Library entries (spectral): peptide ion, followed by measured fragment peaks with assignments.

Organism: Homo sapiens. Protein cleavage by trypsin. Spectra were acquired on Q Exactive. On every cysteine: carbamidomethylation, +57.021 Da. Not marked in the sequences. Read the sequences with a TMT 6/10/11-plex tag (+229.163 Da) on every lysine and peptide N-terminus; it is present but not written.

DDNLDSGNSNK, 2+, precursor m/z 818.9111
{230.1698, 100} cleaved tag
{460.2220, 29} b2+
{802.3783, 28} b5+
{376.2750, 26} y1+
{574.2659, 22} b3+
{345.1964, 16} b1+
{835.4438, 16} y6+
{173.1490, 12}
{577.3486, 10} y3+
{659.3555, 10} a4+
{490.3188, 10} y2+
{175.1185, 9}
{186.1522, 9}
{687.3525, 8} b4+
{373.1179, 8}
{950.4732, 7} y7+
{273.2114, 7}
{188.1593, 7}
{546.2719, 7} a3+
{248.1804, 7}
{175.1560, 7}
{748.4167, 6} y5+
{388.2384, 6}
{247.1959, 6}
{785.3525, 6} b5-NH3+
{1261.5453, 5} b10+
{183.0760, 5}
{1060.4650, 5} b8+
{1482.6946, 4}
{1063.5588, 4} y8+
{110.0710, 4}
{1464.6698, 4}
{395.2458, 4}
{303.0839, 4}
{599.7818, 4}
{1481.6965, 4}
{477.2495, 4}
{515.8017, 4}
{158.1288, 3}
{302.0796, 3}
{533.0664, 3}
{315.2195, 3}
{336.4375, 3}
{872.6146, 3}
{313.2419, 3}
{329.4656, 3}
{215.4794, 3}
{302.6028, 3}
{203.1008, 3}
Estimated confidence: secure

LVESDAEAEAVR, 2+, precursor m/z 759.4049
{230.1697, 100} cleaved tag
{175.1186, 58} y1+
{745.3821, 52} y7+
{343.2535, 44} b1+
{773.4219, 41} b5+
{1360.6727, 31}
{315.2587, 27} a1+
{545.3034, 27} y5+
{973.5010, 26} b7+
{844.4584, 22} b6+
{345.2237, 20} y3+
{442.3215, 19} b2+
{201.0866, 19} internal-AE
{1175.5507, 19} y11+
{947.4398, 17} y9+
{571.3638, 16} b3+
{1359.6729, 16}
{188.1592, 15}
{158.0921, 15} y1-NH3+
{1076.4810, 13} y10+
{1044.5409, 11} b8+
{1173.5806, 10} b9+
{257.1603, 8} y2-NH3+
{272.1237, 7} internal-AEA
{1288.6406, 7}
{116.0704, 7}
{1343.6503, 7}
{1342.6511, 7}
{361.1975, 7}
{376.2756, 7}
{945.5060, 7} a7+
{143.1176, 6} internal-AV-CO
{328.1973, 6} y3-NH3+
{176.1595, 6}
{659.4554, 5}
{403.1450, 5} internal-ESDA
{414.3263, 5} a2+
{142.0974, 5}
{229.1181, 5} internal-VE
{658.3965, 5} b4+
{136.0755, 5}
{385.1339, 5}
{175.1558, 5}
{171.1125, 5} internal-AV
{112.0868, 4} imm. R-NH3
{358.1243, 4}
{230.0663, 4}
{115.0861, 4}
{173.0913, 4} internal-AE-CO
{1244.6174, 4} b10+
{401.1670, 4} internal-AEAE
{274.1866, 4} y2+
{674.3486, 4} y6+
{860.4105, 4} y8+
{603.2256, 4}
{314.0974, 3}
{532.1882, 3}
{1058.4744, 3} y10-H2O+
{422.7338, 3}
{543.3711, 3} a3+
{159.0909, 3}
{187.0709, 3} internal-DA
{474.2681, 3} y4+
{472.2067, 3}
Estimated confidence: secure

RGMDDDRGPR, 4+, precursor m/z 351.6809
{300.6640, 100} y5++
{329.1930, 91} y3+
{345.1836, 78} b4++
{243.1507, 73} y4++
{175.1190, 60} y1+
{426.2672, 56} b2-NH3+
{402.6972, 53} b5++
{309.1911, 46}
{366.7047, 33}
{112.0869, 32} imm. R-NH3
{115.0866, 30}
{272.1716, 29} y2+
{460.2105, 23} b6++
{273.6726, 23}
{369.2445, 20}
{113.0709, 19}
{557.3066, 19} b3-NH3+
{255.1086, 18}
{468.7244, 17}
{329.1576, 16} internal-DRG
{158.0925, 16} y1-NH3+
{208.1526, 16}
{193.6395, 16} b1++
{230.1703, 16} cleaved tag
{358.1774, 15} y6++
{469.3078, 14}
{672.3340, 14} b4-NH3+
{468.2678, 14} y4-NH3+
{312.1664, 14} y3-NH3+
{116.0706, 14}
{255.1450, 12} y2-NH3+
{213.6266, 12}
{222.1501, 12} b2++
{292.1500, 12} y5-NH3++
{415.6907, 12} y7++
{247.1967, 12}
{234.6374, 12} y4-NH3++
{140.0818, 12}
{583.2943, 10} y5-NH3+
{509.7216, 10} y9++
{152.0817, 10}
{339.1785, 10}
{398.2720, 9}
{296.1834, 9}
{136.5894, 9} y2++
{444.2205, 9}
{272.1351, 8} internal-DR
{529.3112, 8}
{213.0866, 8}
{185.0560, 8}
{197.1034, 8}
{287.6696, 8} b3++
{424.2178, 8}
{169.1085, 8}
{650.2691, 8}
{344.2490, 7}
{179.6419, 7}
{201.6242, 7}
{155.0815, 7} internal-GP
{341.2496, 7}
{231.0612, 7} internal-DD
{114.1026, 6}
{353.6968, 6}
{270.1564, 6}
Estimated confidence: secure

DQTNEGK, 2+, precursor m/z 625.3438
{230.1702, 100} cleaved tag
{376.2757, 35} y1+
{574.3030, 30} b3+
{1094.5616, 30}
{676.3820, 28} y4+
{345.1970, 22} b1+
{874.4097, 16} b6+
{173.1497, 14}
{1092.5549, 14}
{186.1530, 14}
{473.2553, 13} b2+
{331.2175, 13}
{892.4188, 12}
{433.2965, 12} y2+
{273.2121, 11}
{688.3451, 9} b4+
{593.3246, 9}
{1077.5385, 8}
{303.2230, 8}
{1020.5157, 8}
{188.1596, 7}
{817.3869, 7} b5+
{777.4326, 7} y5+
{175.1563, 7}
{175.1183, 6}
{491.3022, 6}
{445.2595, 6} a2+
{459.2765, 5}
{543.3165, 5}
{631.3258, 5}
{905.4891, 5} y6+
{791.4064, 5}
{1075.5273, 5}
{616.3375, 4} parent-H2O++
{248.1799, 4}
{562.3406, 4} y3+
{742.3804, 4}
{875.3983, 4}
{789.3929, 4} a5+
{888.4592, 4} y6-NH3+
{502.3184, 4}
{603.3302, 4}
{1076.5465, 4}
{330.2330, 3}
{431.2811, 3}
{247.1965, 3}
{450.2475, 3}
{1030.5267, 3}
{759.3799, 3}
{731.3901, 3}
{902.4377, 3}
{147.1120, 3}
{546.3082, 3} a3+
{919.4619, 3}
{313.2063, 3}
{899.4884, 3}
{1078.5258, 3}
{184.0962, 3}
{229.1667, 2}
{383.2029, 2}
{259.1960, 2}
{941.4411, 2}
{575.3350, 2}
{660.3500, 2} a4+
Estimated confidence: secure

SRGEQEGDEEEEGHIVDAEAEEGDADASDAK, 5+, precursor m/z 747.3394
{831.3562, 100} b13++
{447.3119, 97} y2+
{110.0711, 93} imm. H
{649.3705, 71} y4+
{600.2596, 67} b14+++
{376.2750, 63} y1+
{590.9282, 58}
{562.3388, 51} y3+
{709.3191, 42} b17+++
{899.8856, 35} b14++
{802.8453, 34} b12++
{230.1698, 33} cleaved tag
{544.7612, 31} b8++
{720.4070, 29} y5+
{738.3229, 26} b11++
{175.1187, 25}
{187.0710, 25} internal-GE
{159.0762, 21} internal-AS
{885.8878, 21}
{835.4333, 18} y6+
{673.8039, 18} b10++
{776.0117, 18} b19+++
{241.0813, 18} internal-EE-H2O
{732.9980, 16} b18+++
{284.0873, 14} internal-EGD-H2O
{637.9549, 14} b15+++
{670.9778, 13} b16+++
{609.2823, 13} b9++
{658.3574, 12}
{167.0924, 12}
{201.0866, 12} internal-AE
{259.0921, 11} internal-EE
{756.3708, 11}
{647.3596, 10}
{136.0755, 10}
{302.0977, 10} internal-EGD
{1063.4785, 9} b17++
{678.3632, 9}
{799.6923, 8} b20+++
{675.4220, 8}
{1088.5172, 8} b8+
{584.9244, 8}
{169.0604, 7} internal-GE-H2O
{244.0921, 7} internal-GDA
{141.0656, 7} internal-AS-H2O
{956.4237, 7} b15++
{724.3260, 7}
{677.3607, 7}
{628.6252, 7}
{631.3637, 7} y4-H2O+
{413.1302, 6}
{173.0554, 6} internal-GD
{298.1026, 6} internal-EEG-H2O
{632.3796, 6}
{316.1137, 6} internal-EEG
{173.0919, 6} internal-AE-CO
{530.2767, 6}
{489.3578, 6}
{659.8080, 5}
{1005.9642, 5} b16++
{355.1249, 5}
{330.1857, 5} b4++
{367.1241, 5}
{458.7372, 5} b6++
Estimated confidence: secure

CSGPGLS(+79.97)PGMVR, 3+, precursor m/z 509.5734
{534.2534, 100} b3+
{688.3267, 40} b5+
{462.2482, 40} y4+
{559.3010, 37} y5+
{477.2320, 37} b2+
{230.1697, 32} cleaved tag
{798.4265, 32} y8-H3PO4+
{175.1186, 31} y1+
{390.1999, 30} b1+
{473.3274, 23}
{376.2748, 21}
{506.2583, 17} a3+
{656.3165, 17}
{167.0812, 16}
{660.3317, 15} a5+
{155.0812, 15} internal-GP
{449.2366, 14} a2+
{729.3962, 13}
{362.2049, 13} a1+
{741.4055, 12} y7-H3PO4+
{628.3223, 11} y6-H3PO4+
{257.1602, 10} y2-NH3+
{516.2422, 10} b3-H2O+
{224.1023, 10}
{405.2271, 9} y3+
{158.0922, 9} y1-NH3+
{225.1221, 8}
{470.2484, 8}
{368.2124, 8}
{335.6617, 8}
{280.1537, 7} y5++
{274.1866, 7} y2+
{286.1213, 7} internal-PGM
{600.3541, 7}
{611.2957, 6}
{459.2197, 6} b2-H2O+
{113.1152, 6}
{631.3047, 6} b4+
{701.3996, 6}
{460.2812, 5}
{203.1208, 5}
{173.1494, 5}
{237.1675, 5}
{184.6100, 5}
{626.3068, 5}
{773.4172, 5}
{463.3068, 5}
{355.1425, 4} y6-NH3++
{542.2749, 4} y5-NH3+
{142.0973, 4}
{533.2506, 4}
{258.6250, 4}
{372.2440, 4}
{286.6827, 4}
{305.6909, 4}
{252.0972, 4}
{116.0704, 4}
{895.4769, 4} y9-H3PO4+
{386.2224, 4}
{317.2012, 4}
{443.2445, 4}
{252.1698, 4}
{139.0862, 4}
{112.0866, 4} imm. R-NH3
Estimated confidence: secure